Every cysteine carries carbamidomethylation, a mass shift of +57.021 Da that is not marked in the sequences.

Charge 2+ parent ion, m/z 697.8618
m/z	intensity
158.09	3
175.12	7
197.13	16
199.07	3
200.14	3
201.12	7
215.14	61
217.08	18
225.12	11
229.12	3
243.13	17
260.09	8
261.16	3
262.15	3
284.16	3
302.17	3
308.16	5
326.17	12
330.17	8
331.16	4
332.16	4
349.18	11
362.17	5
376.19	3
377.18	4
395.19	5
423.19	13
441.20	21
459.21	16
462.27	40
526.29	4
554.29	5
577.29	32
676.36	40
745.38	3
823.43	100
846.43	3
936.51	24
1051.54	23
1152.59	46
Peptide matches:
* EITDIFVDISSR (99%)
Calculated monoisotopic mass: 1393.7089 Da | Error: +0.1 ppm | Explained intensity: 88% | Bonds covered: 10 of 11 | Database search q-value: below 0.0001 | Protein: Aminoglycoside phosphotransferase domain-containing protein (B9G79_17525, A0A1Z3NCQ3) | Residues: 174-185 | Precursor neutral mass: 1393.709 Da | Residues whose order the peaks leave open: E1-I2
Identified fragments: 158.09 [y1-NH3], 175.12 [y1], 199.07 [internal TD-H2O], 201.12 [internal IS], 215.14 [a2], 217.08 [internal TD], 225.12 [b2-H2O], 229.12 [internal DI], 243.13 [b2], 261.16 [internal IF], 262.15 [y2], 326.17 [b3-H2O], 330.17 [internal ITD], 332.16 [y3-NH3], 349.18 [y3], 362.17 [internal FVD], 376.19 [internal DIF], 441.20 [b4-H2O], 459.21 [b4], 462.27 [y4], 554.29 [b5-H2O], 577.29 [y5], 676.36 [y6], 823.43 [y7], 936.51 [y8], 1051.54 [y9], 1152.59 [y10]

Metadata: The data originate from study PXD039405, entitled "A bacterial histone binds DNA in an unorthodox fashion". Conditions of this sample: organism: Bdellovibrio bacteriovorus; material: cells; extract: whole cell extract; method: Q Exactive, HCD, 120 min gradient. Protease: trypsin. The fragments were produced by HCD.